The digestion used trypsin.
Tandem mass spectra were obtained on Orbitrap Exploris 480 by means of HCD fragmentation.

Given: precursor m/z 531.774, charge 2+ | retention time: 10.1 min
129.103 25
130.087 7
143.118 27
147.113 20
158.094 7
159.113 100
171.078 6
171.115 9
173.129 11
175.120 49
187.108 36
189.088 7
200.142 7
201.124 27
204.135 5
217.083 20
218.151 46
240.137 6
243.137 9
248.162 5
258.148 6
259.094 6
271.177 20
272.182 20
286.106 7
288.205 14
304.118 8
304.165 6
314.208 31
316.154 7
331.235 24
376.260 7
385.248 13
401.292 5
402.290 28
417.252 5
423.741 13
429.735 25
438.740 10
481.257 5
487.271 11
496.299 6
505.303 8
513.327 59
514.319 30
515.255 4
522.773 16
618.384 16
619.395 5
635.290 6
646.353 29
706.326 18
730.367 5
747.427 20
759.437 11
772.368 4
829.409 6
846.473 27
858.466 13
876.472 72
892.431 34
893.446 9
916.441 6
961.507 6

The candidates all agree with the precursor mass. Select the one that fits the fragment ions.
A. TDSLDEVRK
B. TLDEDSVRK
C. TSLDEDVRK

TDSLDEVRK (A). Matching b and y ions: 11 for A, 5 for B and 7 for C.

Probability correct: 0.90
Interpreted peaks:
129.10	y1-H2O+
130.09	y1-NH3+
147.11	y1+
189.09	a2+
217.08	b2+
286.11	b3-H2O+
304.12	b3+
385.25	y3-NH3+
402.29	y3+
423.74	y7++
481.26	y8++
513.33	y4-H2O+
522.77	p-H2O++
646.35	y5+
759.44	y6+
846.47	y7+
916.44	b8+
961.51	y8+
Looks chimeric with: SVEELEKTK (2+), giving b2+ 187.11, y2+ 248.16, b3+ 316.15, y3+ 376.26, y4+ 505.30, y5+ 618.38, y6+ 747.43, y7+ 876.47